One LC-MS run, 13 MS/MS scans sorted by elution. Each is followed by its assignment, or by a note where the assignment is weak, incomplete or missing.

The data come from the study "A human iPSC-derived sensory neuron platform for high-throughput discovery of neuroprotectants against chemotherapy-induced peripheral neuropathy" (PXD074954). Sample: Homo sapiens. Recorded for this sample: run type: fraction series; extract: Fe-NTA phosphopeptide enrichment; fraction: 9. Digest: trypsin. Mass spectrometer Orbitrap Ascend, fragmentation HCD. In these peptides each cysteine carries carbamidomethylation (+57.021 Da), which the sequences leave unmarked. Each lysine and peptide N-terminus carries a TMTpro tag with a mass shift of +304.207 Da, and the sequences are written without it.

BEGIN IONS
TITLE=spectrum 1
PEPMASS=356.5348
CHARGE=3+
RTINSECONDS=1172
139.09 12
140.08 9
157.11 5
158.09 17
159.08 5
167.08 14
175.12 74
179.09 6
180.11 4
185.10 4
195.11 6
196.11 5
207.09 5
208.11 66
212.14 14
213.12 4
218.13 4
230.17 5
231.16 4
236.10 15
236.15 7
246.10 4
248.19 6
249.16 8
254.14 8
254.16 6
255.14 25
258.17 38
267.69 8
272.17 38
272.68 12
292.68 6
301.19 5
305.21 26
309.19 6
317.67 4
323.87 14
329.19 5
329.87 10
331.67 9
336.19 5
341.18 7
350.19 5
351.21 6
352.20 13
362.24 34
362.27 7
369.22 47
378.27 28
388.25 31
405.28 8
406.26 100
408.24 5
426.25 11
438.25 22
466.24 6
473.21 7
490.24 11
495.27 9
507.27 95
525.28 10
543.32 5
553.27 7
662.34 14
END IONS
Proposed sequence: THSS(-18.01)PPR
Confidence in the match: probable, 85%
Taxon: Homo sapiens
Fragment ions: 406.26 is b1; 507.27 is y5-H2O; 175.12 is y1; 369.22 is y3; 272.17 is y2; 378.27 is a1; 305.21 is tag ion; 255.14 is y2-NH3; 438.25 is y4; 158.09 is y1-NH3; 167.08 is int S(-18.01)P; 662.34 is y6; 352.20 is y3-NH3; 139.09 is int S(-18.01)P-CO; 525.28 is y5; 331.67 is y6++; 254.14 is y5-H2O++; 341.18 is b4-H2O++; 254.16 is y2-H2O; 351.21 is y3-H2O; 195.11 is int PP; 157.11 is y1-H2O; 543.32 is b2; 350.19 is b4++

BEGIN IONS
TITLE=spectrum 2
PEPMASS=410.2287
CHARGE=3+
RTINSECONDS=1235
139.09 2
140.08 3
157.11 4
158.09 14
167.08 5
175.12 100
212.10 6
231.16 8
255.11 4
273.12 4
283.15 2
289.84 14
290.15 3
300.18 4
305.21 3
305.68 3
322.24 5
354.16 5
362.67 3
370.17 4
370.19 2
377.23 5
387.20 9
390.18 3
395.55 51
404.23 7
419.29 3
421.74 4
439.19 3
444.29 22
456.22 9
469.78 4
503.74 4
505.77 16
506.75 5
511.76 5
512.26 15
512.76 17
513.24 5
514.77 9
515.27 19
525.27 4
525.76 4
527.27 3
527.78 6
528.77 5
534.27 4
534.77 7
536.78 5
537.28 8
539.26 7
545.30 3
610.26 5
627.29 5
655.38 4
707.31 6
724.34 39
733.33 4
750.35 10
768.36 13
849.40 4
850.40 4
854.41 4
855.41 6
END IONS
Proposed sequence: RPNTS(-18.01)PDR
Confidence in the match: probable, 90%
Taxon: Homo sapiens
Fragment ions: 175.12 is y1; 158.09 is y1-NH3; 768.36 is y7; 750.35 is y7-H2O; 387.20 is y3; 456.22 is y4; 231.16 is b1++; 539.26 is y5-H2O; 404.23 is p-H2O+++; 527.78 is b7++; 273.12 is y2-NH3; 421.74 is b5++; 157.11 is y1-H2O; 370.17 is y3-NH3; 655.38 is b3-NH3; 439.19 is y4-NH3; 305.21 is tag ion; 290.15 is y2

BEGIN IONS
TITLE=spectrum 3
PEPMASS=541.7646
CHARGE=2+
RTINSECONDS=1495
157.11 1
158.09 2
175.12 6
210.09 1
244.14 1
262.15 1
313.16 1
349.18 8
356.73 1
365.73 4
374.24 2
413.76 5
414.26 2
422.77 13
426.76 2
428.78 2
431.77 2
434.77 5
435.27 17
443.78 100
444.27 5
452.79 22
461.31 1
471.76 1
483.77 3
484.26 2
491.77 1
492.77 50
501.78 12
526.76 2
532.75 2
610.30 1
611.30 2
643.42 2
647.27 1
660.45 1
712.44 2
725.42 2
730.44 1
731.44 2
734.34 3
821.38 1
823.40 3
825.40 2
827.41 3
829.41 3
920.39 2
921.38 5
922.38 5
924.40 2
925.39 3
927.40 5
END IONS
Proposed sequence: MGS(-18.01)GDSSR
Confidence in the match: unlikely, 35%
Fragment ions: 349.18 is y3; 175.12 is y1; 734.34 is b5; 532.75 is p-H2O++; 158.09 is y1-NH3; 157.11 is y1-H2O; 262.15 is y2; 244.14 is y2-H2O; 647.27 is y7; 821.38 is b6

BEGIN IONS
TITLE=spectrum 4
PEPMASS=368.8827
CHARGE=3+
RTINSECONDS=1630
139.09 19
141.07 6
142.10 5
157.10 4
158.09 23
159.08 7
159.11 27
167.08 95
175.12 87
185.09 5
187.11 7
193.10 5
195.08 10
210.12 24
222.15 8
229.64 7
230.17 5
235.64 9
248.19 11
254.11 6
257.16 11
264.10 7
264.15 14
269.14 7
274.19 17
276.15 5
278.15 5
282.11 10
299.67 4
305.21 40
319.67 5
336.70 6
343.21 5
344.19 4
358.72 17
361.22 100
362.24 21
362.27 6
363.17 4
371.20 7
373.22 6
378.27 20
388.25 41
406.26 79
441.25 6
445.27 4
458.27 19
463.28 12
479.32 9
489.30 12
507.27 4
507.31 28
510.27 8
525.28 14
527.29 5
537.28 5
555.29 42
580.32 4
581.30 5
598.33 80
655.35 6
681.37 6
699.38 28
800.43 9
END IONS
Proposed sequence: TTAS(-18.01)PSVR
Confidence in the match: probable, 90%
Taxon: Homo sapiens
Fragment ions: 361.22 is y3; 167.08 is int S(-18.01)P; 175.12 is y1; 598.33 is y6; 406.26 is b1; 305.21 is tag ion; 507.31 is b2; 699.38 is y7; 159.11 is int SV-CO; 158.09 is y1-NH3; 378.27 is a1; 458.27 is y4; 139.09 is int S(-18.01)P-CO; 274.19 is y2; 264.15 is y5++; 489.30 is b2-H2O; 257.16 is y2-NH3; 479.32 is a2; 510.27 is y5-NH3; 187.11 is int SV; 229.64 is y4++; 681.37 is y7-H2O; 254.11 is int S(-18.01)PS; 441.25 is y4-NH3; 141.07 is int AS(-18.01); 343.21 is y3-H2O; 581.30 is y6-NH3; 527.29 is y5; 185.09 is int PS; 299.67 is y6++; 157.10 is int PS-CO; 344.19 is y3-NH3; 580.32 is y6-H2O

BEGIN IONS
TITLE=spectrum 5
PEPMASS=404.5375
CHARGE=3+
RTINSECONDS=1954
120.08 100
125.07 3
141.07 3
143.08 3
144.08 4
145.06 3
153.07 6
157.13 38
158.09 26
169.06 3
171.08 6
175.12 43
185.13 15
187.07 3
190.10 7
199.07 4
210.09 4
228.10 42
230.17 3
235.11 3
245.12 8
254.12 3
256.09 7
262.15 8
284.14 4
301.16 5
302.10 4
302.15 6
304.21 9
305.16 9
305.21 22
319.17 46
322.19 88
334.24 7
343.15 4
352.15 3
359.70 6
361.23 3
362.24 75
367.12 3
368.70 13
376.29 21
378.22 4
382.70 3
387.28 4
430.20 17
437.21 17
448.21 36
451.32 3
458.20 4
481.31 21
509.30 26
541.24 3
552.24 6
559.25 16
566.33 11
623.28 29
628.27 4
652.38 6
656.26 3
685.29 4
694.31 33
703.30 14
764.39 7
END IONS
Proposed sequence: GFGSE(-18.01)EGSR
Confidence in the match: likely, 70%
Close rivals: GFGS(-18.01)EEGSR (unlikely, 20%)
Taxon: Homo sapiens
Fragment ions for the first candidate: 120.08 is immonium F; 362.24 is b1; 319.17 is y3; 175.12 is y1; 448.21 is y4; 509.30 is b2; 158.09 is y1-NH3; 305.21 is tag ion; 481.31 is a2; 430.20 is y4-H2O; 559.25 is y5; 703.30 is y7; 566.33 is b3; 262.15 is y2; 245.12 is y2-NH3; 334.24 is a1; 764.39 is b5; 256.09 is int GSE(-18.01); 302.15 is y3-NH3; 171.08 is int SE(-18.01)-CO; 301.16 is y3-H2O; 199.07 is int SE(-18.01); 685.29 is y7-H2O; 628.27 is y6-H2O; 343.15 is y7-H2O++; 352.15 is y7++; 187.07 is int EG; 541.24 is y5-H2O; 169.06 is int EG-H2O; 235.11 is y7+++; 145.06 is int GS

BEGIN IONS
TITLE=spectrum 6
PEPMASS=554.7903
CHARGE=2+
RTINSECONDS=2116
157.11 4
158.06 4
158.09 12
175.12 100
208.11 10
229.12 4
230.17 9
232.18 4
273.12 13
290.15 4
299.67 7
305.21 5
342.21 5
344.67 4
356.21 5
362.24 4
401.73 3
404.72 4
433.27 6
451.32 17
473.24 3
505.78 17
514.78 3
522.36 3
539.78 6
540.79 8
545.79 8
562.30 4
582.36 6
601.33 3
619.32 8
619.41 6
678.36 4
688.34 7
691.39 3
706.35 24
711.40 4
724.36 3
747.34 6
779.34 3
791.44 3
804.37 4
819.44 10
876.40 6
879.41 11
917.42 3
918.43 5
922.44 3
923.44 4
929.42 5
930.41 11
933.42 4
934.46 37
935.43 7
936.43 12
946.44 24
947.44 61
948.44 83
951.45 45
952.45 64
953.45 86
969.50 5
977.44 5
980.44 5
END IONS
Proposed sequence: GS(-18.01)MGSLDR
Confidence in the match: probable, 85%
Taxon: Homo sapiens
Fragment ions: 175.12 is y1; 934.46 is b7; 706.35 is b5; 273.12 is y2-NH3; 158.09 is y1-NH3; 819.44 is b6; 619.32 is b4; 545.79 is p-H2O++; 688.34 is b5-H2O; 747.34 is y7; 305.21 is tag ion; 362.24 is b1; 562.30 is b3; 678.36 is a5; 290.15 is y2; 157.11 is y1-H2O; 791.44 is a6; 473.24 is y4-NH3

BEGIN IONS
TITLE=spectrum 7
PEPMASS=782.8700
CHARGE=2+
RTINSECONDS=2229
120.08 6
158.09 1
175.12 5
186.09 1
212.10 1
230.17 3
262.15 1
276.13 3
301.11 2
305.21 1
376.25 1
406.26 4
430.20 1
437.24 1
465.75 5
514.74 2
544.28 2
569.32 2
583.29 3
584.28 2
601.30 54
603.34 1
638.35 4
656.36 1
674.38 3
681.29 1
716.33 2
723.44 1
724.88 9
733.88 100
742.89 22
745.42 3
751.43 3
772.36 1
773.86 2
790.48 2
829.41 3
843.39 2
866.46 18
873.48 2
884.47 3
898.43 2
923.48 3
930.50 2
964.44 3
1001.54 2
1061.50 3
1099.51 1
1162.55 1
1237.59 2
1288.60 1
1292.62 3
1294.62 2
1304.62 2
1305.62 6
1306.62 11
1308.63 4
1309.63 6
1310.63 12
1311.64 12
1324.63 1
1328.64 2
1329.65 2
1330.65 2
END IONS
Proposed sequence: TYS(+79.97)IDGPNASR
Confidence in the match: confident, 99%
Taxon: Homo sapiens
Fragment ions: 733.88 is p-H3PO4++; 601.30 is y6; 866.46 is b5-H3PO4; 175.12 is y1; 638.35 is b3-H3PO4; 406.26 is b1; 964.44 is b5; 829.41 is y8; 583.29 is y6-H2O; 923.48 is b6-H3PO4; 751.43 is b4-H3PO4; 1061.50 is y10-H3PO4; 716.33 is y7; 773.86 is p-H2O++; 898.43 is y9-H3PO4; 584.28 is y6-NH3; 544.28 is y5; 569.32 is b2; 158.09 is y1-NH3; 305.21 is tag ion; 262.15 is y2; 430.20 is y4-NH3; 212.10 is int PN; 186.09 is int NA

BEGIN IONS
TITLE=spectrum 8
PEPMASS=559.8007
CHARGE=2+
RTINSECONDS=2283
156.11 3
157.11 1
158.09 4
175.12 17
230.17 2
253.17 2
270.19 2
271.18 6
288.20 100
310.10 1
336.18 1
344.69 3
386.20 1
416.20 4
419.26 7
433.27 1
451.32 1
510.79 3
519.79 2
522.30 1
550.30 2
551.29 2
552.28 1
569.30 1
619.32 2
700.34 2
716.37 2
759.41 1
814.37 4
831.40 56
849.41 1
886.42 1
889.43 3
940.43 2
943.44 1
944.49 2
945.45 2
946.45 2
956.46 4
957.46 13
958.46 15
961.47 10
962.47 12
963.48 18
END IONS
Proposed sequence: NMS(-18.01)PDLR
Confidence in the match: probable, 90%
Taxon: Homo sapiens
Fragment ions: 288.20 is y2; 831.40 is b5; 175.12 is y1; 419.26 is b1; 271.18 is y2-NH3; 158.09 is y1-NH3; 814.37 is b5-NH3; 550.30 is b2; 619.32 is b3; 551.29 is p-NH3++; 700.34 is y6; 270.19 is y2-H2O; 716.37 is b4; 386.20 is y3-NH3; 569.30 is y5; 157.11 is y1-H2O; 522.30 is a2; 552.28 is y5-NH3

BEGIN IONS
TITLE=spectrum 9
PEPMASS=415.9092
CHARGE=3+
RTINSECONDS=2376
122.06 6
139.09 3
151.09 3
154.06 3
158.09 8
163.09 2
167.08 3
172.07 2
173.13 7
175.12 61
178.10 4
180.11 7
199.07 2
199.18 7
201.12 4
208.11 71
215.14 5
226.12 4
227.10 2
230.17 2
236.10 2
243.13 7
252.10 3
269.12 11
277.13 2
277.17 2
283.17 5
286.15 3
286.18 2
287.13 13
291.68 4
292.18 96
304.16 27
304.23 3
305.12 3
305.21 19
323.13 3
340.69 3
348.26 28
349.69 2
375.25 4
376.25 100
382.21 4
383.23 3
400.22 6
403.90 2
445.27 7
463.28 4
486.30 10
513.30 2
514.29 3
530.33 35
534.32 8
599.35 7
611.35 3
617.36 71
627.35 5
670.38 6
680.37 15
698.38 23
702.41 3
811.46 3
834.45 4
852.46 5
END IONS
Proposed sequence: ASS(-18.01)PSLIER
Confidence in the match: probable, 85%
Close rivals: AS(-18.01)SPSLIER (unlikely, 5%)
Taxon: Homo sapiens
Fragment ions for the first candidate: 376.25 is b1; 617.36 is y5; 175.12 is y1; 530.33 is y4; 348.26 is a1; 304.16 is y2; 698.38 is b5-H2O; 305.21 is tag ion; 287.13 is y2-NH3; 158.09 is y1-NH3; 173.13 is int SL-CO; 445.27 is b2-H2O; 243.13 is int IE; 599.35 is y5-H2O; 400.22 is y3-NH3; 215.14 is int IE-CO; 852.46 is y8-H2O; 463.28 is b2; 201.12 is int SL; 611.35 is b4-H2O; 811.46 is b6-H2O; 514.29 is b3-H2O; 139.09 is int S(-18.01)P-CO; 286.15 is y2-H2O; 167.08 is int S(-18.01)P; 513.30 is y4-NH3

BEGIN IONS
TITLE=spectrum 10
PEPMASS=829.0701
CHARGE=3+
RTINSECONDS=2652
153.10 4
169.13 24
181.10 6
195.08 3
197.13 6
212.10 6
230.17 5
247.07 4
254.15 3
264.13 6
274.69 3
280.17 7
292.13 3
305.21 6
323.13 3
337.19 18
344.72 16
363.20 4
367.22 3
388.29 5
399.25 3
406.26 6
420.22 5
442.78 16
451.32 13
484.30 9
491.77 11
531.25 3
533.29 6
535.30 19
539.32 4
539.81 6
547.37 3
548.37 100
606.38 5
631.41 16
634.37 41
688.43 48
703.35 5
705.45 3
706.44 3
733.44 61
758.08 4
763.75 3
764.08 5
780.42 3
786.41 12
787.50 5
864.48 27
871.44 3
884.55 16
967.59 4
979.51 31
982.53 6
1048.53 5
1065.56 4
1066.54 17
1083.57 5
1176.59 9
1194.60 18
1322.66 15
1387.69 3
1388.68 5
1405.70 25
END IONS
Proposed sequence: TEVVMN(+0.98)S(+79.97)QQTPVGT(+79.97)PK
Confidence in the match: probable, 90%
Taxon: Homo sapiens
Fragment ions: 548.37 is y2; 733.44 is b4; 688.43 is y4-H3PO4; 634.37 is b3; 979.51 is b6; 864.48 is b5; 1405.70 is b10-H3PO4; 169.13 is int PV-CO; 535.30 is b2; 1194.60 is y8-NH3; 1066.54 is y7-NH3; 344.72 is y4-H3PO4++; 442.78 is y6-H3PO4++; 884.55 is y6-H3PO4; 631.41 is y3-H3PO4; 1322.66 is y9-NH3; 451.32 is y1; 786.41 is y4; 491.77 is y6++; 1176.59 is b8-H3PO4; 305.21 is tag ion; 406.26 is b1; 533.29 is y7-H2O++; 197.13 is int PV; 982.53 is y6; 606.38 is a3; 1083.57 is y7; 1048.53 is b7-H3PO4; 787.50 is y5-H3PO4; 247.07 is int MN(+0.98); 1065.56 is y7-H2O; 274.69 is y2++; 705.45 is a4; 254.15 is int PVG

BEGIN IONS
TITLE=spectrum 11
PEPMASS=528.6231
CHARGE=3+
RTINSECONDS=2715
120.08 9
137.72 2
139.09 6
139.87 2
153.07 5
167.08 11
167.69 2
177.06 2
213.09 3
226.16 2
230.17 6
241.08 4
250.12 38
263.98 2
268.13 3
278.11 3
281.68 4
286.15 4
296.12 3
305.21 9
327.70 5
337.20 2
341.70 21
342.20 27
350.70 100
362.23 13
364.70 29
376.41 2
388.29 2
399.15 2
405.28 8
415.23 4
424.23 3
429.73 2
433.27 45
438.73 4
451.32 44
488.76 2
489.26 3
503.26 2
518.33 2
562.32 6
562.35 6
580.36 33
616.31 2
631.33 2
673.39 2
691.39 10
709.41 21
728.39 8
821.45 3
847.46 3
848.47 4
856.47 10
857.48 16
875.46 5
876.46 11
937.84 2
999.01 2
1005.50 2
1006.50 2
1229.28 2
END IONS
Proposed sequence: GAES(-18.01)PFEEK
Confidence in the match: probable, 90%
Taxon: Homo sapiens
Fragment ions: 433.27 is b2; 451.32 is y1; 580.36 is y2; 709.41 is y3; 362.23 is b1; 856.47 is y4; 691.39 is y3-H2O; 120.08 is immonium F; 305.21 is tag ion; 728.39 is b5; 405.28 is a2; 562.35 is y2-H2O; 562.32 is b3; 875.46 is b6; 281.68 is y2-H2O++; 296.12 is int ES(-18.01)P; 847.46 is a6; 278.11 is int ES(-18.01)P-H2O; 226.16 is y1++; 631.33 is b4

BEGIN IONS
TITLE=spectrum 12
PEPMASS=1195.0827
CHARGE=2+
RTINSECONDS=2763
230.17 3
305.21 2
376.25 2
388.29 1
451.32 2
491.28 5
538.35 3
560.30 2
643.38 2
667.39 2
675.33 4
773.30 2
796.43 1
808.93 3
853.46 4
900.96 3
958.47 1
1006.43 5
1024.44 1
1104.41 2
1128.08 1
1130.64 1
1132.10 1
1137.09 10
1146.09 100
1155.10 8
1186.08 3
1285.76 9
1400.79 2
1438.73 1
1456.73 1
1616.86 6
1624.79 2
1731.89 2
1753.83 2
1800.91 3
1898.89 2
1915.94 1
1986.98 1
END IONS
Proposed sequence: ADS(+79.97)DSEDKGEESK
Confidence in the match: confident, 99%
Taxon: Homo sapiens
Fragment ions: 1146.09 is p-H3PO4++; 1285.76 is y6; 1616.86 is y9; 491.28 is b2; 1006.43 is b7-H3PO4; 675.33 is b4-H3PO4; 853.46 is y5; 538.35 is y2; 808.93 is y9++; 1800.91 is y11-H3PO4; 1186.08 is p-H2O++; 900.96 is y11-H3PO4++; 1104.41 is b7; 305.21 is tag ion; 451.32 is y1; 667.39 is y3; 376.25 is b1; 1400.79 is y7; 1753.83 is b11-H3PO4; 773.30 is b4; 643.38 is y6++; 560.30 is b3-H3PO4; 1624.79 is b10-H3PO4; 1898.89 is y11; 1731.89 is y10; 1438.73 is b8-H3PO4; 958.47 is y12-H3PO4++; 1915.94 is y12-H3PO4; 796.43 is y4

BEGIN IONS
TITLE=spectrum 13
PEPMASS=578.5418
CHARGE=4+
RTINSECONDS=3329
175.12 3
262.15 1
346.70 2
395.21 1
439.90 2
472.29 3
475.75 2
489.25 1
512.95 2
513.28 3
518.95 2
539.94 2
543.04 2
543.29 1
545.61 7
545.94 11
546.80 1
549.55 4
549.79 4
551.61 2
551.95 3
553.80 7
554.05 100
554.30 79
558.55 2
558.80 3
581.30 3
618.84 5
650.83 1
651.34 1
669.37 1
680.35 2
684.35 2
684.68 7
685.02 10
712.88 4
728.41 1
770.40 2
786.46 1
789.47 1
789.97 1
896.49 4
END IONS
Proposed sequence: S(+79.97)GSRDSTPSRPAQQPLSR
Confidence in the match: possible, 60%
Close rivals: SGS(+79.97)RDSTPSRPAQQPLSR (unlikely, 35%)
Taxon: Homo sapiens
Fragment ions for the first candidate: 554.05 is p-H3PO4++++; 554.30 is p-H3PO4++++ iso1; 618.84 is y11++; 712.88 is y13++; 896.49 is y8; 175.12 is y1; 472.29 is y4; 770.40 is y14++; 395.21 is b5-H3PO4++; 489.25 is b7-H3PO4++; 262.15 is y2; 728.41 is y6; 669.37 is y12++